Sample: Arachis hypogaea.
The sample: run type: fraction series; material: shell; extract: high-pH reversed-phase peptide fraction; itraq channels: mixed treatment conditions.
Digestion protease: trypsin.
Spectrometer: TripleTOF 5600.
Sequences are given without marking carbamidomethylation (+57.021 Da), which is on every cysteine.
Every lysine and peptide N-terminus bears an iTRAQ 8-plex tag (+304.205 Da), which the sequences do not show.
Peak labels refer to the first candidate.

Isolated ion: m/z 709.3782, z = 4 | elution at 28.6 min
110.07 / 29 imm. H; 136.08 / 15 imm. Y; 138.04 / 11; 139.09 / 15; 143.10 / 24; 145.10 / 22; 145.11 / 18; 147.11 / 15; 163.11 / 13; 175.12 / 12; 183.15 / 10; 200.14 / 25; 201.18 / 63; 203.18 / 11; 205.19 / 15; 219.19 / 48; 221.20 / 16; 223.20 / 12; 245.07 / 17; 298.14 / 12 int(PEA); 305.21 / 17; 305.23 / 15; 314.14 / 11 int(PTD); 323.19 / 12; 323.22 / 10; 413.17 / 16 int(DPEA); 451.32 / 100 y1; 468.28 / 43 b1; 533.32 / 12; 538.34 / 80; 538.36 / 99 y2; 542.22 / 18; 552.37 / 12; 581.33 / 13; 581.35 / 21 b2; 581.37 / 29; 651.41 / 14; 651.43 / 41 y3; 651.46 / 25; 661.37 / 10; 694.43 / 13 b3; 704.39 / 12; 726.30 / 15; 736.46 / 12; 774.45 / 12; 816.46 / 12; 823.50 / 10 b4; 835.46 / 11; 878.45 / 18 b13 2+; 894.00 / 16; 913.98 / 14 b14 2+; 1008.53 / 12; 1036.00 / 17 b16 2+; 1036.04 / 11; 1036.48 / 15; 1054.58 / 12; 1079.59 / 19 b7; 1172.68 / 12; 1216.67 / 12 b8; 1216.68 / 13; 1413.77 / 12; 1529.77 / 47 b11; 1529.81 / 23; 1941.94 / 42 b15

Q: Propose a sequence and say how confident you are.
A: YIIEAANHPTDPEADEILSK, 99%